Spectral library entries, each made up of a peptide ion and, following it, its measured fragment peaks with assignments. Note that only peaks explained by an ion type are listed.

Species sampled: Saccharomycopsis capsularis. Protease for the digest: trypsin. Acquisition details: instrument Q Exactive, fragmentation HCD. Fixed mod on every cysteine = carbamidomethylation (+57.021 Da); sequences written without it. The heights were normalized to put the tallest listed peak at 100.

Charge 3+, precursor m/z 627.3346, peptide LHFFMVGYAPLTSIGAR
110.072 15 "H immonium", 120.081 26 "F immonium", 136.076 100 "Y immonium", 143.118 11 "internal IG-CO", 158.092 7 "y1-NH3"
169.097 5 "internal AP", 171.113 6 "internal IG", 175.119 13 "y1", 183.149 37 "internal PL-CO", 193.097 10 "internal GY-CO"
211.144 20 "internal PL", 221.092 4 "internal GY", 251.150 16 "b2", 285.135 5 "internal HF", 286.150 7 "y3-NH3"
294.181 5 "internal PLT-H2O", 303.176 11 "y3", 312.192 5 "internal PLT", 398.219 15 "b3", 398.738 16 "y8-H2O++"
407.743 19 "y8++", 416.261 8 "y4", 503.293 20 "y5", 545.290 8 "b4", 604.340 51 "y6"
676.331 11 "b5", 699.410 5 "y7-H2O", 717.425 22 "y7", 775.388 8 "b6", 814.478 72 "y8"
832.416 24 "b7", 995.476 11 "b8"
How sure: very high